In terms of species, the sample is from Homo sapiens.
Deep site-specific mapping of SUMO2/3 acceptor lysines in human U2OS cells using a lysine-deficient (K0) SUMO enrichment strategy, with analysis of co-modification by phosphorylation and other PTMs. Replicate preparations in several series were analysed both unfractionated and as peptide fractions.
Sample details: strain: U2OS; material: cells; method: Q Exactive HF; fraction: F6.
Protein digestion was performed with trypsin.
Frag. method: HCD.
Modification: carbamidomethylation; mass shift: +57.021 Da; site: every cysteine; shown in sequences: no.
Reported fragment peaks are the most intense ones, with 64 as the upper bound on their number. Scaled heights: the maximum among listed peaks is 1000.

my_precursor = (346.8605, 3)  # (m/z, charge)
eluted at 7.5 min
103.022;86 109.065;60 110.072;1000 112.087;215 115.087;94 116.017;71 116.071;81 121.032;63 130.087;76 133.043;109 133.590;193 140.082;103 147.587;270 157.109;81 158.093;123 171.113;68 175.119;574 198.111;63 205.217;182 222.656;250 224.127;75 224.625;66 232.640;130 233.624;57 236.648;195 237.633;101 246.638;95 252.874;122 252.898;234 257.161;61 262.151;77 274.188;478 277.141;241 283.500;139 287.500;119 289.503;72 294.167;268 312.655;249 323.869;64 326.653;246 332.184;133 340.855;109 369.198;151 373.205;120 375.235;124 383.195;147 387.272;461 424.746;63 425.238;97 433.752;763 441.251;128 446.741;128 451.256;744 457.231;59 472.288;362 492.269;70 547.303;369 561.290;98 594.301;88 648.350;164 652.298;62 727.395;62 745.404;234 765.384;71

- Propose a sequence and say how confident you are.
  HRPTCIVR
Match probability: 99%
Other contenders: none

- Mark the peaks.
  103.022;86 [none] 109.065;60 [none] 110.072;1000 [imm H] 112.087;215 [imm R-17] 115.087;94 [none] 116.017;71 [none] 116.071;81 [none] 121.032;63 [none] 130.087;76 [none] 133.043;109 [imm C(cam)] 133.590;193 [none] 140.082;103 [none] 147.587;270 [b2^2+] 157.109;81 [y1-18] 158.093;123 [y1-17] 171.113;68 [none] 175.119;574 [y1] 198.111;63 [none] 205.217;182 [none] 222.656;250 [none] 224.127;75 [none] 224.625;66 [none] 232.640;130 [none] 233.624;57 [none] 236.648;195 [none] 237.633;101 [b4-18^2+] 246.638;95 [b4^2+] 252.874;122 [none] 252.898;234 [none] 257.161;61 [y2-17] 262.151;77 [none] 274.188;478 [y2] 277.141;241 [b2-17] 283.500;139 [none] 287.500;119 [none] 289.503;72 [none] 294.167;268 [b2] 312.655;249 [none] 323.869;64 [none] 326.653;246 [b5^2+] 332.184;133 [none] 340.855;109 [precursor-18^3+] 369.198;151 [none] 373.205;120 [y6^2+] 375.235;124 [none] 383.195;147 [b6^2+] 387.272;461 [y3] 424.746;63 [none] 425.238;97 [none] 433.752;763 [none] 441.251;128 [none] 446.741;128 [none] 451.256;744 [y7^2+] 457.231;59 [none] 472.288;362 [none] 492.269;70 [b4] 547.303;369 [y4] 561.290;98 [none] 594.301;88 [none] 648.350;164 [y5] 652.298;62 [b5] 727.395;62 [y6-18] 745.404;234 [y6] 765.384;71 [b6]

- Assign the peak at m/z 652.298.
  You are looking at b5 at m/z 652.298, which corresponds to the first 5 residues (HRPTC), charge 1+.

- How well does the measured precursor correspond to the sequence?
  That is an error of +4.2 ppm, since the calculated m/z is 346.8590.

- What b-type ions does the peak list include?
  b2, b4, b5 and b6.